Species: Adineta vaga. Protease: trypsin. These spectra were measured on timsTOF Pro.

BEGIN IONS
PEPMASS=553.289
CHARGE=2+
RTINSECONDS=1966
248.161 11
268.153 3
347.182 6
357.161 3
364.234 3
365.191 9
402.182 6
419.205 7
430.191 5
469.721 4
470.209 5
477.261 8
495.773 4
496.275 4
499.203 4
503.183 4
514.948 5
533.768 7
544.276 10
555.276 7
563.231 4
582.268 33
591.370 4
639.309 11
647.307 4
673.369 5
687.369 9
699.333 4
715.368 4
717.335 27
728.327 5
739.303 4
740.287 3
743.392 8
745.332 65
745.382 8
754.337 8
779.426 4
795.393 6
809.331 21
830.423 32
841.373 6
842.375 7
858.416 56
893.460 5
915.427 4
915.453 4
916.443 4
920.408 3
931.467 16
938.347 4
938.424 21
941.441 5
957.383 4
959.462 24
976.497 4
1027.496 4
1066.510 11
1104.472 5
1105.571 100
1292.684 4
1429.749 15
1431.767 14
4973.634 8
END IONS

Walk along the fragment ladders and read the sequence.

The neutral mass is 1104.563 Da for the 2+ precursor at m/z 553.289.

In the b series, reading runs from the N-terminus and begins at a proton (1.007):
b 419.205: +418.198 = an unresolved gap
b 582.268: +163.063 = Y
b 745.332: +163.064 = Y
b 858.416: +113.084 = L/I
b 959.462: +101.046 = T
From the last b ion up to MH+ less water: 128.10 = K

Partial sequence: <418.198>YYLTK. I and L are not distinguished.

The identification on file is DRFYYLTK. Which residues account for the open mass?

- DRF: calculated 418.196, observed 418.198
Calculated mass 1104.560 Da; observed 1104.563 Da.

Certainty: 99%
Fragment assignments: 248.161 y2+, 687.369 y5+, 495.773 y7++, 419.205 b3+, 582.268 b4+, 745.332 b5+, 858.416 b6+, 959.462 b7+, 402.182 b3-NH3+, 717.335 a5+, 830.423 a6+, 931.467 a7+, 1105.571 prec+, 496.275 y7++ 13C
Likely interfering peptide: NLHIIKPSDSDYVR/3 at m/z 552.96, with 365.191 b3+, 639.309 y5+, 754.337 y6+, 841.373 y7+, 938.424 y8+, 1292.684 y11+, 1429.749 y12+